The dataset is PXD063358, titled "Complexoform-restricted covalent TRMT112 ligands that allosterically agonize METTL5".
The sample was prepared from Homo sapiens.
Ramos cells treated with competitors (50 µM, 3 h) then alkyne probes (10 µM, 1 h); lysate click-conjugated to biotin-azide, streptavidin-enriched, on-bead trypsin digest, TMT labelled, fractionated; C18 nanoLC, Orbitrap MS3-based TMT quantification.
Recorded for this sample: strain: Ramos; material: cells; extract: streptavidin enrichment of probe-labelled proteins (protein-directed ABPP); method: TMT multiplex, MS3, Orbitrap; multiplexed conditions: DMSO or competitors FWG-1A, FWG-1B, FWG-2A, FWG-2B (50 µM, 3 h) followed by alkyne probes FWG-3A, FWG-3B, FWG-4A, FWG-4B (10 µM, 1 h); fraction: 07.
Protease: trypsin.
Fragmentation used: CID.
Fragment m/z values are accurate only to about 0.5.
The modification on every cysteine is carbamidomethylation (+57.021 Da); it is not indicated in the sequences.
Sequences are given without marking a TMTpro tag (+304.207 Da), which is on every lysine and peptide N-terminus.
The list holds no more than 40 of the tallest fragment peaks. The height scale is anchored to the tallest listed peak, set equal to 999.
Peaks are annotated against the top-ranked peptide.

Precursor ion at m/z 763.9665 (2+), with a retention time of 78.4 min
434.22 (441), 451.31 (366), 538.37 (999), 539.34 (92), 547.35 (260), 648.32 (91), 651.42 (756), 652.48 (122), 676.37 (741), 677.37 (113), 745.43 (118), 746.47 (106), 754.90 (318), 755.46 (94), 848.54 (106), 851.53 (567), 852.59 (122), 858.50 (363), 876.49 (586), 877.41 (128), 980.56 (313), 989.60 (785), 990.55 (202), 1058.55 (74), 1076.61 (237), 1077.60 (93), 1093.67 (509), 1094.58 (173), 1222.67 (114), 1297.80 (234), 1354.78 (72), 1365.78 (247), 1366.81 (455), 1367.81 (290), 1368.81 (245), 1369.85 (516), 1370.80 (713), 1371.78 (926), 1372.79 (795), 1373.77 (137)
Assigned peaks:
451.31	y1 +K
538.37	y2 +S
651.42	y3 +I
851.53	y5 +SI
980.56	y6 +E
1093.67	y7 +L
434.22	b1 +E
547.35	b2 +L
676.37	b3 +E
876.49	b5 +SI
989.60	b6 +I
1076.61	b7 +S
745.43	b4-H2O
858.50	b5-H2O
1058.55	b7-H2O
648.32	a3
848.54	a5
754.90	precursor-H2O^2
539.34	y2 isotope
652.48	y3 isotope
677.37	b3 isotope
852.59	y5 isotope
877.41	b5 isotope
990.55	b6 isotope
1077.60	b7 isotope
1094.58	y7 isotope
Peptide: ELESIISK
Probability: 0.99
Modified residues: only the fixed ones
Elemental formula: C56[13C]14H121N11[15N]4O21
Theoretical neutral mass: 1525.9213 Da
Precursor error: -1.8 ppm
Protein: ADP-ribosyl cyclase/cyclic ADP-ribose hydrolase 1 (CD38, P28907)
Position in protein: 261-268
Organism: Homo sapiens